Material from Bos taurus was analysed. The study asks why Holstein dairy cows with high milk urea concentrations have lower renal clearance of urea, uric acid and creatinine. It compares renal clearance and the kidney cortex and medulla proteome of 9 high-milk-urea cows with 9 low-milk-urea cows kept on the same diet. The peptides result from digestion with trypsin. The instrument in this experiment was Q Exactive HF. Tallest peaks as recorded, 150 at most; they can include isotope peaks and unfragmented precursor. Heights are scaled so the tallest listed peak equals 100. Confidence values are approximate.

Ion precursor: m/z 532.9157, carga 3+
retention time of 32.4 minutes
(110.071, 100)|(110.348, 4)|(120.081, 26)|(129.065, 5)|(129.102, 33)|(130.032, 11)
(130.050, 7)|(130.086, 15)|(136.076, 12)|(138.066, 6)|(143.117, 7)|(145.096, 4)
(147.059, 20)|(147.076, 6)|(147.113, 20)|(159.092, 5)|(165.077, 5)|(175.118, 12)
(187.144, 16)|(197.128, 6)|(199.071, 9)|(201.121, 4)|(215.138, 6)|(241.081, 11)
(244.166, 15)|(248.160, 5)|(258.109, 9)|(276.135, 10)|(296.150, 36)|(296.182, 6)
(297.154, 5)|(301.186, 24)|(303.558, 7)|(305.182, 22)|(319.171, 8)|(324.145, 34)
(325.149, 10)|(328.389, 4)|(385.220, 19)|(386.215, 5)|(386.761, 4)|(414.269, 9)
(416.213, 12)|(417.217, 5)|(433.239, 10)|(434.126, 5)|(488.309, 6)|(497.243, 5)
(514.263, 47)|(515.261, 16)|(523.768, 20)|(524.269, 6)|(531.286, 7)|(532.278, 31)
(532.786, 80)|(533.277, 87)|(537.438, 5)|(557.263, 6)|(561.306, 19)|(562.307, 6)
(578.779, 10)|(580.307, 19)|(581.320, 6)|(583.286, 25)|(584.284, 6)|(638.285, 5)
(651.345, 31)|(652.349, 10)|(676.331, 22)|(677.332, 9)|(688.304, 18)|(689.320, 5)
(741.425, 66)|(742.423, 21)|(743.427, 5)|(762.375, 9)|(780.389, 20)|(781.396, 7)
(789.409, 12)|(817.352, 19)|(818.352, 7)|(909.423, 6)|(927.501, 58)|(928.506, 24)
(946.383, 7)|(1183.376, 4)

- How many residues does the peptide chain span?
  Residue count: 13.

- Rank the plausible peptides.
  RLDEC[+71.0371]EEAFQGTK, very high

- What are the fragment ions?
  120.081: imm. F
129.102: y1-H2O
130.086: y1-NH3
147.113: y1
248.160: y2
305.182: y3
385.220: b3
416.213: y4-NH3
417.217: y4-NH3+i
433.239: y4
497.243: b4-NH3
514.263: b4
580.307: y5
651.345: y6
652.349: y6+i
688.304: b5
762.375: y7-H2O
780.389: y7
781.396: y7+i
817.352: b6
818.352: b6+i
909.423: y8
946.383: b7
Another precursor seems to contribute: HWGGNVLGPK, charge 2, m/z 532.78; its peaks: y2 244.166, y3 301.186, b2 324.145, y4 414.269, y8 741.425, y9 927.501